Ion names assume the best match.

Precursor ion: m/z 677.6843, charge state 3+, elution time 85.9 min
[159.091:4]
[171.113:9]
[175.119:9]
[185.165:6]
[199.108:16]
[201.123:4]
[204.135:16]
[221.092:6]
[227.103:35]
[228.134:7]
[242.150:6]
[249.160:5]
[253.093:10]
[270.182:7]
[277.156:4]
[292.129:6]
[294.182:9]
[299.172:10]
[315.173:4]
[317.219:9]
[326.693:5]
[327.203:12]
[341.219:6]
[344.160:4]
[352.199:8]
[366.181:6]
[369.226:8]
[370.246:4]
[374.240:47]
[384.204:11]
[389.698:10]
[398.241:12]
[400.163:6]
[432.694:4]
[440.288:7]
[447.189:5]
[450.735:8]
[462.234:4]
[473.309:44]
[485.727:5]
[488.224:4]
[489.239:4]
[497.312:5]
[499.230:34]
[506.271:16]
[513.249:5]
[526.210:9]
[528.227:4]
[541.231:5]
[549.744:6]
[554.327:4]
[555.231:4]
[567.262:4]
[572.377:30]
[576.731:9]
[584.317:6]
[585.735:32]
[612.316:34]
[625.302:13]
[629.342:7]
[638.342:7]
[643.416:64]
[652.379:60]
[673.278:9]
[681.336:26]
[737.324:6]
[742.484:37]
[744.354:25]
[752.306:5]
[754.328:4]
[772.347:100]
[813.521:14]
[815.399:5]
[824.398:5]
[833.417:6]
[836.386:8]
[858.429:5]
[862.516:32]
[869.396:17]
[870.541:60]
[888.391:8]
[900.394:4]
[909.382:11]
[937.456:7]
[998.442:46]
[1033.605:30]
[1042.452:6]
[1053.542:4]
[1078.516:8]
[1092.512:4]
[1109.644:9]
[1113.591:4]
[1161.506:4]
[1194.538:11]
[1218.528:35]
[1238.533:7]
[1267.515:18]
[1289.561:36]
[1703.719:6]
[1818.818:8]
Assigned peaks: internal AV at 171.113 | internal PE-CO at 199.108 | y2 at 204.135 | internal YG at 221.092 | internal PE at 227.103 | internal GAV at 228.134 | internal AVA at 242.150 | internal HD at 253.093 | internal VAV at 270.182 | internal YGA at 292.129 | internal GAVA at 299.172 | y3 at 317.219 | internal AVVG at 327.203 | internal AVAV at 341.219 | internal HDL at 366.181 | y4 at 374.240 | b3 at 384.204 | internal FHD at 400.163 | internal PEYG at 447.189 | y5 at 473.309 | b4 at 499.230 | internal FHDL at 513.249 | internal HDLC[+57.0215] at 526.210 | y6 at 572.377 | a5 at 584.317 | b5 at 612.316 | y7 at 643.416 | y8 at 742.484 | a6 at 744.354 | b6-H2O at 754.328 | b6 at 772.347 | y9 at 813.521 | b7 at 869.396 | y10 at 870.541 | b8 at 998.442 | y11 at 1033.605 | b9 at 1161.506 | b10 at 1218.528 | b11 at 1289.561
ID: VFHDLC[+57.0215]PEYGAVAVVGLGK
Estimated probability: 99%
Modifications: carbamidomethylation on C6
Calculated mass: 2030.0295 Da
Precursor mass error: +0.8 ppm
Intensity explained: 62%
Backbone bonds with an ion: 15 of 18
Precursor neutral mass: 2030.031 Da

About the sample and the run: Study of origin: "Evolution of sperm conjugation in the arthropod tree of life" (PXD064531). Experimental condition: organism: Cuerna striata; material: spermatostyles (pooled from several males); extract: SDS-PAGE gel slice, in-gel tryptic digest; fraction: gel slice 2. Proteolysis was carried out with trypsin. Data were collected on Orbitrap Fusion Lumos.